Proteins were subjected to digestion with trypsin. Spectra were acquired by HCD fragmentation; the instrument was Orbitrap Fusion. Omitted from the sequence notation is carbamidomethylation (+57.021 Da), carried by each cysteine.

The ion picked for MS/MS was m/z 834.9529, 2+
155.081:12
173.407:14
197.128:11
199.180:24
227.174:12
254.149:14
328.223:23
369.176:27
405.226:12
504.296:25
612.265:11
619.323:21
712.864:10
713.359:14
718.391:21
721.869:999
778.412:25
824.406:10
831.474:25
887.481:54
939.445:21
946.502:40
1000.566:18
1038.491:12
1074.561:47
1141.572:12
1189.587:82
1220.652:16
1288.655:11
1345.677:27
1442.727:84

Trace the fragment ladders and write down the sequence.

Precursor record: m/z 834.9529 | charge 2+ | neutral mass 1667.891 Da.

With water plus a proton (19.018) as the starting point, the y ladder from the C-terminus reads:
y 405.226: +386.208 = unidentified residues
y 504.296: +99.070 = V
y 619.323: +115.027 = D
y 718.391: +99.068 = V
y 831.474: +113.083 = L/I
y 946.502: +115.028 = D
y 1074.561: +128.059 = Q
y 1189.587: +115.026 = D
y 1288.655: +99.068 = V
y 1345.677: +57.022 = G
y 1442.727: +97.050 = P
MH+ minus the last y ion: 226.17 = a mass that would fit L/I + L/I

So far the sequence reads {226.17}PGVDQDLVDV{386.208}, with masses in place of the unread parts. L is written for L/I.

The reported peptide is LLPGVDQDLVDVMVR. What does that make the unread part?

LL weighs 226.168, for the gap of 226.17.
MVR weighs 386.210, for the gap of 386.208.
Calculated mass 1667.892 Da; observed 1667.891 Da.

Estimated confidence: secure
Fragment assignments: 155.081 [PG internal], 199.180 [a2], 227.174 [b2], 254.149 [PGV internal], 369.176 [PGVD internal], 405.226 [y3], 504.296 [y4], 612.265 [PGVDQD internal], 619.323 [y5], 712.864 [y13-H2O++], 713.359 [y13-NH3++], 718.391 [y6], 721.869 [y13++], 778.412 [y14++], 831.474 [y7], 946.502 [y8], 1074.561 [y9], 1189.587 [y10], 1288.655 [y11], 1345.677 [y12], 1442.727 [y13]